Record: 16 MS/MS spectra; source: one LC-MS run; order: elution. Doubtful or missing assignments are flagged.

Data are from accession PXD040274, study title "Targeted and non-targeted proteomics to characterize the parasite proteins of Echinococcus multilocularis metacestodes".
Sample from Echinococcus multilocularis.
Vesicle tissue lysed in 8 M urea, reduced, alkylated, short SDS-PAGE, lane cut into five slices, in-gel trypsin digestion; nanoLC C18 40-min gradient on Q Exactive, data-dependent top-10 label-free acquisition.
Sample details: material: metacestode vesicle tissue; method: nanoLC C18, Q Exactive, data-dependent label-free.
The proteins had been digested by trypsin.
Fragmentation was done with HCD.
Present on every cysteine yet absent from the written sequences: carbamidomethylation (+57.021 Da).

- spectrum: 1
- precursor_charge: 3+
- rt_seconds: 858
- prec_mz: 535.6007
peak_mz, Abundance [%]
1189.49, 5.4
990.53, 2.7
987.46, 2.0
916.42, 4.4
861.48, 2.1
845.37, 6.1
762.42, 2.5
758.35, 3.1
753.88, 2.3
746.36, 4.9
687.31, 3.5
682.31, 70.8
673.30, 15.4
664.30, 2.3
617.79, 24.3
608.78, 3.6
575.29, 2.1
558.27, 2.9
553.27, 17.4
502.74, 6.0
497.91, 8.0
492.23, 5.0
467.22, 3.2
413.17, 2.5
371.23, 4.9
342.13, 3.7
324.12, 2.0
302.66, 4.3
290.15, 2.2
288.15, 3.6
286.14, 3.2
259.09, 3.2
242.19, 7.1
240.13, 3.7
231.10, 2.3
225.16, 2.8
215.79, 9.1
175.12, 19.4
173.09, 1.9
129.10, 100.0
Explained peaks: TA internal 173.09, y1 175.12, b2-NH3 225.16, ET internal 231.10, b2 242.19, EE internal 259.09, y4^2 288.15, y2 290.15, b3 371.23, y8^2 467.22, y13^3 497.91, y9^2 502.74, y10^2 553.27, y4-NH3 558.27, y4 575.29, y11-H2O^2 608.78, y11^2 617.79, y12-H2O^2 673.30, y12^2 682.31, y5-NH3 687.31, y13^2 746.36, y6-NH3 758.35, y7-NH3 845.37, y8-NH3 916.42, y9-NH3 987.46
Top candidate: LKEETAASAEERDR
Confidence: 99%
Competing matches: nothing close

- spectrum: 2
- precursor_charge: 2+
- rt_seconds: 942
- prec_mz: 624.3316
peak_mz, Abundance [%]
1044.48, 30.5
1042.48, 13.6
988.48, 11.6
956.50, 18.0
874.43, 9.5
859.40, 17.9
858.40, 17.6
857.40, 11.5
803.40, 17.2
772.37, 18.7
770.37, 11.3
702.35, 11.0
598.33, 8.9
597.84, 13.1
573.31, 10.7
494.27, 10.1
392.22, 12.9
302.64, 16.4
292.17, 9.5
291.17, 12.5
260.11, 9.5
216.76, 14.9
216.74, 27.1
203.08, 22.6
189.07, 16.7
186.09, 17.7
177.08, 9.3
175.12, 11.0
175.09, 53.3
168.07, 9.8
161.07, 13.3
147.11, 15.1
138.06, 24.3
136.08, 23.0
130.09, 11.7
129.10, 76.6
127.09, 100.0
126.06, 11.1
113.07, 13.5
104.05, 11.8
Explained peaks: y1-H2O 129.10, y1-NH3 130.09, imm Y 136.08, y1 147.11, b2 292.17, y8 956.50, b8 988.48
Top candidate: YKNTLHCALK
Confidence: 90%
Competing matches: nothing close
Another precursor seems to contribute: AMGGASGGYTTGSK (2+), giving b2 203.08, b3 260.11, y3 291.17, y4 392.22, y8 770.37, y9 857.40, y12 1042.48

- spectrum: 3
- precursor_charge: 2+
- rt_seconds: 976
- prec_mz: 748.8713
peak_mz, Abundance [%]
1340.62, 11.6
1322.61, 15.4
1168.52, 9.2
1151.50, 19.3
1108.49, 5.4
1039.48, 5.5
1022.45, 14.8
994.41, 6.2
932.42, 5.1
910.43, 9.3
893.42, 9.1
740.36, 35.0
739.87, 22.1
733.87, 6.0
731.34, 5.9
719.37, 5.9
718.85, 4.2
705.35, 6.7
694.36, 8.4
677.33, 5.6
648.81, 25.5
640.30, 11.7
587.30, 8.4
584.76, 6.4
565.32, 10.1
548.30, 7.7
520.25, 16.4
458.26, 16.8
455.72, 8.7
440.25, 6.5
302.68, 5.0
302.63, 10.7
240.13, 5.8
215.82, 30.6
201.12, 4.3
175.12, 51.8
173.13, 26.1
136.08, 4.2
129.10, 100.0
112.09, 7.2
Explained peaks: imm R-NH3 112.09, imm Y 136.08, a2 173.13, y1 175.12, b2 201.12, b4-H2O 440.25, y7^2 455.72, b4 458.26, y8^2 520.25, y4-NH3 548.30, y4 565.32, y9^2 584.76, b5 587.30, y10-NH3^2 640.30, y10^2 648.81, y5-NH3 677.33, y5 694.36, y11^2 705.35, parent-H2O^2 739.87, parent-NH3^2 740.36, y7-NH3 893.42, y7 910.43, b8 932.42, y8-NH3 1022.45, y8 1039.48, y9-NH3 1151.50, y9 1168.52, b11 1322.61
Top candidate: SLKEESEEAYRR
Confidence: 99%
Competing matches: nothing close

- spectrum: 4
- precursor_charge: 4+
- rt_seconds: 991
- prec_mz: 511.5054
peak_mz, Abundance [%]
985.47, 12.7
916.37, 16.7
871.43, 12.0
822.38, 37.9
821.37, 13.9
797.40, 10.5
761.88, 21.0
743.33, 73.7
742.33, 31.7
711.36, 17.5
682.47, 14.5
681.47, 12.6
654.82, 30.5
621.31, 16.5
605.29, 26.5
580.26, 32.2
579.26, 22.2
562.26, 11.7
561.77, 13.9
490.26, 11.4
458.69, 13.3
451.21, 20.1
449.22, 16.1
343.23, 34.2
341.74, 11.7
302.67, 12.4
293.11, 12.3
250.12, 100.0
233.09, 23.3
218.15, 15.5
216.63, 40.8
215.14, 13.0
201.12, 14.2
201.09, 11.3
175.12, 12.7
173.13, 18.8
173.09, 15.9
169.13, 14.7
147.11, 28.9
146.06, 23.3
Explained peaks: y1 175.12, y9^2 561.77, y10^2 605.29, y11^2 654.82, y12^2 711.36, y13^2 761.88, y14^2 797.40, y7 871.43, y8 985.47
Top candidate: AGGTYATIVSHNHDTNKTR
Confidence: 99%
Competing matches: nothing close

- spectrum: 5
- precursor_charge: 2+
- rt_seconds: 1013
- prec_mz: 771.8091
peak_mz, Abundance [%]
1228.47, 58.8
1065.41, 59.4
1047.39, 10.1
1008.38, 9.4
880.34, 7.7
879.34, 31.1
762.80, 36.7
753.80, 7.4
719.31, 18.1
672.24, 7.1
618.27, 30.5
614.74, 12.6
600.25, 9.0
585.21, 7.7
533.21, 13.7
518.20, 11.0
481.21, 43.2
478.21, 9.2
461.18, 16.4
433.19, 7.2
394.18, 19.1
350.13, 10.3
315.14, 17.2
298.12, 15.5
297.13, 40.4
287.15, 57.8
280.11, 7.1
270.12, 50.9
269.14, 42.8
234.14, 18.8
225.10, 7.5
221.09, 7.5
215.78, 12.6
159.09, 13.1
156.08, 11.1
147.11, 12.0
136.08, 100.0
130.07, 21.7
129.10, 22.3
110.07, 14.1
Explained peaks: imm H 110.07, y1-H2O 129.10, imm Y 136.08, y1 147.11, imm W 159.09, YG internal 221.09, y2 234.14, a2 287.15, b2-H2O 297.13, b2-NH3 298.12, b2 315.14, YGE internal 350.13, y3 394.18, b3-NH3 461.18, b3 478.21, y4 481.21, b4-NH3 518.20, y9^2 533.21, y5-H2O 600.25, y10^2 614.74, y5 618.27, y6 719.31, parent-H2O^2 762.80, y7 879.34, y8 1008.38, y9-H2O 1047.39, y9 1065.41, y10 1228.47
Top candidate: QWYGECTHSCSK
Confidence: 99%
Competing matches: nothing close

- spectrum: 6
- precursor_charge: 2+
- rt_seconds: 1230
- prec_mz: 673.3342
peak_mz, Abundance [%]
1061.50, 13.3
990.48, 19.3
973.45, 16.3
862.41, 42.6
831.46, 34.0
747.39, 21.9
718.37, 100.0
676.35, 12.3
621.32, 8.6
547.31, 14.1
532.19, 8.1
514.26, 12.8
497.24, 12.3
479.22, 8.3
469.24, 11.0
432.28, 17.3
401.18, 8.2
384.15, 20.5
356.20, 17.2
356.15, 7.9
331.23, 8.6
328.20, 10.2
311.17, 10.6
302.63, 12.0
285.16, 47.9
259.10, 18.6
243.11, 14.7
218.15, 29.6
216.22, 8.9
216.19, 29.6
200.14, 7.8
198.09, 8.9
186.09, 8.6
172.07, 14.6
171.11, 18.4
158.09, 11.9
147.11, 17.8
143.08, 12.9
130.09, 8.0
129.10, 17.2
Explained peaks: y1-H2O 129.10, y1-NH3 130.09, y1 147.11, NA-CO internal 158.09, b2 171.11, GN internal 172.07, NA internal 186.09, y2-H2O 200.14, y2 218.15, GNA internal 243.11, b3 285.16, a4 328.20, y3 331.23, b4 356.20, y4 432.28, y5 547.31, y6 676.35, y7 747.39, y8 862.41, y9-NH3 973.45, y9 990.48, y10 1061.50
Top candidate: LGNAQDAEDTIAK
Confidence: 99%
Competing matches: nothing close

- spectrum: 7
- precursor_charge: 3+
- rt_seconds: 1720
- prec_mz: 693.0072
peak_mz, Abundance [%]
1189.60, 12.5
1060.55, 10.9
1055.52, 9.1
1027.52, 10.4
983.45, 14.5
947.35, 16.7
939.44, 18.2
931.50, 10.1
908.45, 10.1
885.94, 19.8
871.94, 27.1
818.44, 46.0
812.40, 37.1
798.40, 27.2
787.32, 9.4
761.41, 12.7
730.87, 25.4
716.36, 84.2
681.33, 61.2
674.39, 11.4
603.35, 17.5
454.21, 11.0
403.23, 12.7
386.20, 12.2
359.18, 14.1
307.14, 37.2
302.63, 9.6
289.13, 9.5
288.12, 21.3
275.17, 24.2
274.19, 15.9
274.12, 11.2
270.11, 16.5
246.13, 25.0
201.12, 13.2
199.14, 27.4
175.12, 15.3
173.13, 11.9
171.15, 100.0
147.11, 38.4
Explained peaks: y1 147.11, y2 307.14, y3 454.21, y11^2 681.33, b6 716.36, b13^2 730.87, b14^2 812.40, b15^2 885.94
Top candidate: RTLETDIRSETTGYFCK
Confidence: 90%
Competing matches: nothing close
Another precursor seems to contribute: VVCLYDHEEIGSASLQGAK (3+), giving b2 199.14, y3 275.17, b3 359.18, y4 403.23, y6 603.35, y8 761.41, y12 1189.60

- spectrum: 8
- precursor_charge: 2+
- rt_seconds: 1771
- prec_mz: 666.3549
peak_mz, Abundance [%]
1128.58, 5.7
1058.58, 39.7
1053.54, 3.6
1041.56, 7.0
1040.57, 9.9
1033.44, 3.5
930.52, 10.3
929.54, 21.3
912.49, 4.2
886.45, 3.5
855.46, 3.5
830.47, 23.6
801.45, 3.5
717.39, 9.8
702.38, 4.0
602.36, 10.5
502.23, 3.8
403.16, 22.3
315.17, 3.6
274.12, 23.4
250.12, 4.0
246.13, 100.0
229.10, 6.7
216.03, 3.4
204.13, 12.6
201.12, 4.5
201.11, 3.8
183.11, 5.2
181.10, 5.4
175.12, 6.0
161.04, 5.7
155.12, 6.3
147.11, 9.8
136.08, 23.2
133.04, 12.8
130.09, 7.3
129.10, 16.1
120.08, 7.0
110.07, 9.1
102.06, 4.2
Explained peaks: imm E 102.06, y1-H2O 129.10, y1-NH3 130.09, a1 133.04, y1 147.11, y2 204.13, a2 246.13, b2 274.12, y3-H2O 315.17, b3 403.16, b4 502.23, y5 602.36, y6 717.39, y7 830.47, b7 886.45, y8 929.54, y9-H2O 1040.57, y9-NH3 1041.56, y9 1058.58, b9 1128.58
Top candidate: CIEVLDRIEGK
Confidence: 99%
Competing matches: nothing close

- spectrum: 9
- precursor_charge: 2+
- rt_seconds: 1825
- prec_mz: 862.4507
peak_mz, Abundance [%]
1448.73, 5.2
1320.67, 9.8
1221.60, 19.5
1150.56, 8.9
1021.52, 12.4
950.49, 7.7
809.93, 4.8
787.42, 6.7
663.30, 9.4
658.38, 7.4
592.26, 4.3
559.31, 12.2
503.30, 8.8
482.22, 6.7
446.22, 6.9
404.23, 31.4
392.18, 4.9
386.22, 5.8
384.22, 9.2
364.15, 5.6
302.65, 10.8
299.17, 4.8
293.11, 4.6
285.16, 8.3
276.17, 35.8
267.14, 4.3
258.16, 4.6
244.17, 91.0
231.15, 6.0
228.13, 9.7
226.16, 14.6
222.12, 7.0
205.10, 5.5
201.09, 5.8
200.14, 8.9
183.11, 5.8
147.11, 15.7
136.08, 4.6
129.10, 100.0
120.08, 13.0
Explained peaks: imm F 120.08, y1-H2O 129.10, imm Y 136.08, y1 147.11, QV-CO internal 200.14, AE internal 201.09, y2-H2O 226.16, QV internal 228.13, y2 244.17, b2-H2O 258.16, b2 276.17, YE internal 293.11, QVA internal 299.17, EAY internal 364.15, b3-H2O 386.22, YEV internal 392.18, b3 404.23, y4 446.22, b4 503.30, y5 559.31, y6 658.38, y7 787.42, y8 950.49, y9 1021.52, y10 1150.56, y11 1221.60, y12 1320.67, y13 1448.73
Top candidate: FKQVAEAYEVLSDPK
Confidence: 99%
Competing matches: nothing close

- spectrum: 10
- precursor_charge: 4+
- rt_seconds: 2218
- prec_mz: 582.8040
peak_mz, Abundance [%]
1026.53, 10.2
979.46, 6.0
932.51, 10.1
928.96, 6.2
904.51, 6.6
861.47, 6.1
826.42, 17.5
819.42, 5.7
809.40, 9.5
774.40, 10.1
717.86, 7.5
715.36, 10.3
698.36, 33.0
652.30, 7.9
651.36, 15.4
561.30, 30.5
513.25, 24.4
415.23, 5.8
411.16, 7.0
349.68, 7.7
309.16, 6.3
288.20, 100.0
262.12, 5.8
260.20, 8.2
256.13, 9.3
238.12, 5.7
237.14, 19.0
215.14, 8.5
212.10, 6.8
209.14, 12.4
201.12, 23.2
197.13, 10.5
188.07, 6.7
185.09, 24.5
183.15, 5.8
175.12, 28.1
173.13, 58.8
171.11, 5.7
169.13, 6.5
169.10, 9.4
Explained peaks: PA internal 169.10, LS-CO internal 173.13, y1 175.12, b2 185.09, LS internal 201.12, b3-H2O 238.12, b3 256.13, y2 288.20, y6^2 349.68, HSAD internal 411.16, y5 561.30, y6 698.36, y7-NH3 809.40, y7 826.42, y9 1026.53
Top candidate: SPAYMRPLSIWSIQHSADLR
Confidence: 90%
Competing matches: nothing close

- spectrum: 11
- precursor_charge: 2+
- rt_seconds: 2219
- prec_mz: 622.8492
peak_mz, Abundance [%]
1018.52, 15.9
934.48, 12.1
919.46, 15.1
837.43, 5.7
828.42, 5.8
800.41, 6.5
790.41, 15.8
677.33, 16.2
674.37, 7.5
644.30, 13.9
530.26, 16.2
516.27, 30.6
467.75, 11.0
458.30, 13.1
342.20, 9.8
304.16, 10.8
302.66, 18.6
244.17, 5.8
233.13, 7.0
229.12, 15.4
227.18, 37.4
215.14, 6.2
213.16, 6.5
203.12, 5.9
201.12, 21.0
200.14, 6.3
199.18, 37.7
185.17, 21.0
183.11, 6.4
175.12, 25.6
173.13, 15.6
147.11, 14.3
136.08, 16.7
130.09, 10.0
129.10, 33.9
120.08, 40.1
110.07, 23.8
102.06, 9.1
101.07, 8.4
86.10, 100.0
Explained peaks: imm L/I 86.10, imm E 102.06, imm F 120.08, y1 175.12, LV-CO internal 185.17, a2 199.18, VE-CO internal 201.12, LV internal 213.16, b2 227.18, VE internal 229.12, y2 304.16, LVE internal 342.20, y4 530.26, y5 677.33, y6 790.41, y7 919.46, y8 1018.52
Top candidate: ILVEIFPEER
Confidence: 99%
Competing matches: nothing close

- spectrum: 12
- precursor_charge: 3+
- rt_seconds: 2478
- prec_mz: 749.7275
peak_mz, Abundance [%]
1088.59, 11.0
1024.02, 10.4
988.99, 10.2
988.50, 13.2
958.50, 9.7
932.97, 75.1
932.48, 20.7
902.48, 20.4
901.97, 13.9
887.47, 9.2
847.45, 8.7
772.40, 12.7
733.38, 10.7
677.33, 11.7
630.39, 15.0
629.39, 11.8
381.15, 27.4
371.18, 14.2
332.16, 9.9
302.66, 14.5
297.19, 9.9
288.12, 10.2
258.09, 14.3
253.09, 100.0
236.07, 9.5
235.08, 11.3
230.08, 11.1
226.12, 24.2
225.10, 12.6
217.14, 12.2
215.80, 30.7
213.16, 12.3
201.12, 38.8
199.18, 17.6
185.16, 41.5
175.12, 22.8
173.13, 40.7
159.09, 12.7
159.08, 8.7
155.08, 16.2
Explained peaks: a2 173.13, b2 201.12, b3 332.16, y6 677.33, y7-H2O 772.40, y16^2 901.97, y16^2+i 902.48, y17^2 958.50, y18^2 1024.02
Top candidate: SLMILSRPVEAMELCEAGLK
Confidence: 60%
Competing matches: nothing close

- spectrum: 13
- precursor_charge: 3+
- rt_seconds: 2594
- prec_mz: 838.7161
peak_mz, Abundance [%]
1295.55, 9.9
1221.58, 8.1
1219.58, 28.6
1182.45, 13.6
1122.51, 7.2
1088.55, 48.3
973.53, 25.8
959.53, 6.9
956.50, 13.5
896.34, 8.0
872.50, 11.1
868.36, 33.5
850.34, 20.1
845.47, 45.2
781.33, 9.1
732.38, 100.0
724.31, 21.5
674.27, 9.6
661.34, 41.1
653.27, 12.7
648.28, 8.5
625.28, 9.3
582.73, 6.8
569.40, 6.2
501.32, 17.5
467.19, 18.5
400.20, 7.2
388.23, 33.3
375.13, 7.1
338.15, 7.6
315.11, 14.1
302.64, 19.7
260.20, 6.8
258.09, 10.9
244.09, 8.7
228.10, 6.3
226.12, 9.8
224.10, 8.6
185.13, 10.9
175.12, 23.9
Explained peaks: y1 175.12, LA internal 185.13, DQ internal 244.09, PC internal 258.09, PCG internal 315.11, b3 338.15, MDQ internal 375.13, y4 388.23, b4 467.19, y5 501.32, b11-H2O^2 582.73, a5 625.28, b12^2 648.28, b5 653.27, y6 661.34, PCGLMD internal 674.27, b6 724.31, y7 732.38, b7 781.33, y8 845.47, b8-H2O 850.34, b8 868.36, y9-NH3 956.50, y9 973.53, y10 1088.55, b11 1182.45, y11 1219.58, b12 1295.55
Top candidate: AEHEWAGSPCGLMDQLACLGGVR
Confidence: 99%
Competing matches: nothing close

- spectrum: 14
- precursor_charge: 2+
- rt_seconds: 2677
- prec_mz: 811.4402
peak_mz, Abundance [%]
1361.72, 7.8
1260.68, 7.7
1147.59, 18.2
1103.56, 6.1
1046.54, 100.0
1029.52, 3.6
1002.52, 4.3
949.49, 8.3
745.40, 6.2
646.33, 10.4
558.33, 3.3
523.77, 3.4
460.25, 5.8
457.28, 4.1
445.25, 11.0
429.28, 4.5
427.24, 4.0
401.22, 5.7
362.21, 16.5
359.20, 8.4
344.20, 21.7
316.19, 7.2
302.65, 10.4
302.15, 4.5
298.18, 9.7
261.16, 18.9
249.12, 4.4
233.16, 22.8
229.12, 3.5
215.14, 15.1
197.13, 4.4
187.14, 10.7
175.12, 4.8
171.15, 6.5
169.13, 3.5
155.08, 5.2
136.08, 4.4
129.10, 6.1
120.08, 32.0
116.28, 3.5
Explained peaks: imm F 120.08, PG internal 155.08, y1 175.12, LT-CO internal 187.14, LT-H2O internal 197.13, LT internal 215.14, a2 233.16, b2 261.16, TLT-H2O internal 298.18, PGF internal 302.15, TLT internal 316.19, b3-H2O 344.20, y3 359.20, b3 362.21, PGFV internal 401.22, b4-H2O 457.28, y4 460.25, y9^2 523.77, b5-H2O 558.33, y5 646.33, y6 745.40, y8 949.49, y9-NH3 1029.52, y9 1046.54, y10 1147.59, y11 1260.68, y12 1361.72
Top candidate: FLTLTPGFVWTPSR
Confidence: 99%
Competing matches: nothing close

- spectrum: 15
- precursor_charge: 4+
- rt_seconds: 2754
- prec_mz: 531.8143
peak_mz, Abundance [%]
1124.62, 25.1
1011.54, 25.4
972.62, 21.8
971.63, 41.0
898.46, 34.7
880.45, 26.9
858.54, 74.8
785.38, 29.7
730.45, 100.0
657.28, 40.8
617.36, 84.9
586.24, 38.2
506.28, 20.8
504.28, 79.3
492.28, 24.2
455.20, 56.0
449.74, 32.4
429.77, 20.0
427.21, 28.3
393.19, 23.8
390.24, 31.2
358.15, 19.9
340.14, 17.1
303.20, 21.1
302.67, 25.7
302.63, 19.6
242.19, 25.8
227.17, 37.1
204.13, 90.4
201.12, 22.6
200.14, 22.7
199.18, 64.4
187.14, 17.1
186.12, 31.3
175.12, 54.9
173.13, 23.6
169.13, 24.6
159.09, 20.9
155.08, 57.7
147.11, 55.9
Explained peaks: y1 147.11, y2-H2O 186.12, y2 204.13, y3 303.20, HMA internal 340.14, GYH internal 358.15, y4 390.24, y8^2 429.77, PGYH internal 455.20, y5 504.28, PGYHM internal 586.24, y6 617.36, PGYHMA internal 657.28, y7 730.45, y8 858.54, y9 971.63
Top candidate: AAPGYHMAKLIIKLINSVGK
Confidence: 90%
Competing matches: nothing close

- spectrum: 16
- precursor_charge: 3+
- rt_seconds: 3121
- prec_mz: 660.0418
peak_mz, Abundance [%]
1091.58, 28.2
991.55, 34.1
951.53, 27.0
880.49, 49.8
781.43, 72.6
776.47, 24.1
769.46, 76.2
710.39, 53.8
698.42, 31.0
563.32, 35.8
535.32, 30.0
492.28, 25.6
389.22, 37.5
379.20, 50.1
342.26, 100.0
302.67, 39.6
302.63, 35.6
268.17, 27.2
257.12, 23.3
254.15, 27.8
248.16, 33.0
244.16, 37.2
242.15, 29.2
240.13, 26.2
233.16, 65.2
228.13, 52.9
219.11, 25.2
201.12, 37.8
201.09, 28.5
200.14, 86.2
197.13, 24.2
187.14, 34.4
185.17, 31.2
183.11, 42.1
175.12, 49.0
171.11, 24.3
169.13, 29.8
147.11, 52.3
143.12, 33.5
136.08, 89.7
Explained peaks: imm Y 136.08, y1 147.11, a2 200.14, b2 228.13, y4^2 268.17, LQF internal 389.22, y4 535.32, y6 776.47, y8 991.55
Top candidate: NLAEVYALINTLQFLQK
Confidence: 90%
Competing matches: nothing close